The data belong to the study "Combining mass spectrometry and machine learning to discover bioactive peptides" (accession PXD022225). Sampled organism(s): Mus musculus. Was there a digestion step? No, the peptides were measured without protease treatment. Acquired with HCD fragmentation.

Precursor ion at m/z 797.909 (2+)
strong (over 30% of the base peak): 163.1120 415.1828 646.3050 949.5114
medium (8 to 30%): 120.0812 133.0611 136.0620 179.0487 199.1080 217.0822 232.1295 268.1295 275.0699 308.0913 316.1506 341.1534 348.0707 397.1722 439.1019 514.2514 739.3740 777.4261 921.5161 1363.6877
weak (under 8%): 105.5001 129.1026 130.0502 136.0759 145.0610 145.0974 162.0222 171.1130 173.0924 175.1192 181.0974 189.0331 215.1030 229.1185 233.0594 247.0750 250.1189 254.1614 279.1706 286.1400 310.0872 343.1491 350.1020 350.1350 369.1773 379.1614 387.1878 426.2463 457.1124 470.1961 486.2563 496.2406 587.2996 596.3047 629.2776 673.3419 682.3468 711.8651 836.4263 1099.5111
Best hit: ATPRPTDPIPTSEVN, almost certain
Modified residues: none | Formula: C68H111N19O25 | Calculated mass: 1593.7999 Da | Share of listed intensity explained: 52% | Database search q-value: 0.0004 | Protein: Golgi-specific brefeldin A-resistance guanine nucleotide exchange factor 1 (Gbf1, Q6DFZ1) | Species: Mus musculus | Order taken from the database: A1-T2, P3-R4, P5-D7, P10-E13
Peak labels: y1 at 133.0611, a2 at 145.0974, b2 at 173.0924, y2-NH3 at 215.1030, y2 at 232.1295, int. PTS-H2O at 268.1295, int. PTS at 286.1400, int. SEV at 316.1506, int. PTSE at 415.1828, b4 at 426.2463, int. PTSEV at 514.2514, y6-NH3 at 629.2776, y6 at 646.3050, b13-H2O++ at 673.3419, b13++ at 682.3468, y13++ at 711.8651, b7 at 739.3740, b8 at 836.4263, a9 at 921.5161, b9 at 949.5114, b13 at 1363.6877